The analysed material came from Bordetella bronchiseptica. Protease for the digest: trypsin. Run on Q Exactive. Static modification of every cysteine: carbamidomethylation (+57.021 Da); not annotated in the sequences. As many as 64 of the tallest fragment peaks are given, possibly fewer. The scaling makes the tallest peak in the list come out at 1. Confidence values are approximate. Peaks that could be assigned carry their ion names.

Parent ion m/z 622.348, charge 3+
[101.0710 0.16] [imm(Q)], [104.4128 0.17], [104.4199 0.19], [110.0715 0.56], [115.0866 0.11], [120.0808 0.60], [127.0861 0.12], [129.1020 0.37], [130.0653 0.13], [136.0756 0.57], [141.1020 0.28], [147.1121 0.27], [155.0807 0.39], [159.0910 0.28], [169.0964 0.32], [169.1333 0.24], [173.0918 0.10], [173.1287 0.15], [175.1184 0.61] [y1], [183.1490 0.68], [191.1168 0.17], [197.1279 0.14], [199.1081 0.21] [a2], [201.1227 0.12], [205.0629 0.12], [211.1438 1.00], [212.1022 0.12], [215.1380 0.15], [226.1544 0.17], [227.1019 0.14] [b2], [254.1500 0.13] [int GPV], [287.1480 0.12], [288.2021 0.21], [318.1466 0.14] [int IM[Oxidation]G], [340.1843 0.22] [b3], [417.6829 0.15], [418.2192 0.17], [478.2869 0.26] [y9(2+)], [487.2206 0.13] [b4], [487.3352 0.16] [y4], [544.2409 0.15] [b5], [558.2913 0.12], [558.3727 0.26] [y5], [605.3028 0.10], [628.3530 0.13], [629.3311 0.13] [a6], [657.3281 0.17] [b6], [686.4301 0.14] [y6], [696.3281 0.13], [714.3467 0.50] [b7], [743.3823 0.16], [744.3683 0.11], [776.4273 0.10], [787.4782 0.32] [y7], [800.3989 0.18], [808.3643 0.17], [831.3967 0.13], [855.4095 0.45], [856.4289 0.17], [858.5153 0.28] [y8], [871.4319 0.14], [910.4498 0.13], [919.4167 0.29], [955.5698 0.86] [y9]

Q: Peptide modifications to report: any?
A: Yes (oxidation on M4).

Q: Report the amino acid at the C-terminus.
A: Arginine (R).

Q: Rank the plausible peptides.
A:
* PEIM[Oxidation]GIGPVPATQAALKR 99%